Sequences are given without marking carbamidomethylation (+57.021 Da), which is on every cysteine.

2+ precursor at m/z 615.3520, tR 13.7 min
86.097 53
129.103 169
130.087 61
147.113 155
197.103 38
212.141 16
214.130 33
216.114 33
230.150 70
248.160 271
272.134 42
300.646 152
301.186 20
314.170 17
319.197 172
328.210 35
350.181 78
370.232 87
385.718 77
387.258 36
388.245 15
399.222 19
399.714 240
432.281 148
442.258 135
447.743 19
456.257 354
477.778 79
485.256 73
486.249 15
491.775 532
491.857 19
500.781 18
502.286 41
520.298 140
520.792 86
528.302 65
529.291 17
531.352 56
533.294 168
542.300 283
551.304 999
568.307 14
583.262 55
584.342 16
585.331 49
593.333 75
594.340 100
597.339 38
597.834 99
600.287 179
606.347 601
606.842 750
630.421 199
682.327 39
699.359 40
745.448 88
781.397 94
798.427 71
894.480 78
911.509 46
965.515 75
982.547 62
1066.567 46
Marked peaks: 147.11 -> y1 +K; 248.16 -> y2 +T; 319.20 -> y3 +A; 432.28 -> y4 +L; 531.35 -> y5 +V; 630.42 -> y6 +V; 745.45 -> y7 +D; 214.13 -> b2 +GR; 370.23 -> b3 +R; 485.26 -> b4 +D; 600.29 -> b5 +D; 300.65 -> b5(2+); 699.36 -> b6 +V; 350.18 -> b6(2+); 798.43 -> b7 +V; 399.71 -> b7(2+); 911.51 -> b8 +L; 456.26 -> b8(2+); 982.55 -> b9 +A; 491.78 -> b9(2+); 542.30 -> b10(2+) +T; 129.10 -> y1-H2O; 130.09 -> y1-NH3; 230.15 -> y2-H2O; 301.19 -> y3-H2O; 197.10 -> b2-NH3; 583.26 -> b5-NH3; 682.33 -> b6-NH3; 781.40 -> b7-NH3; 894.48 -> b8-NH3; 447.74 -> b8-NH3(2+); 965.52 -> b9-NH3; 1066.57 -> b10-NH3; 533.29 -> b10-H2O(2+); 606.35 -> p-H2O(2+); 606.84 -> p-NH3(2+); 272.13 -> int. RD; 314.17 -> int. DVV; 86.10 -> imm(L/I)
First choice: GRRDDVVLATK [secure, 99%]
Precursor error: +0.5 ppm
Explained intensity: 72%
Cleavages seen: 9 of 10
Protein: Oxidoreductase (FRAAL0954, Q0RS45)
Position in protein: 93-103
Precursor neutral mass: 1228.689 Da
Stretches of unproven order: G1-R2

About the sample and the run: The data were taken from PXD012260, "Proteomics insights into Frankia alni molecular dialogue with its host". Origin (species): Frankia alni ACN14a. Sample details: strain: ACN14a. Proteins were subjected to digestion with trypsin. MS instrument: Q Exactive.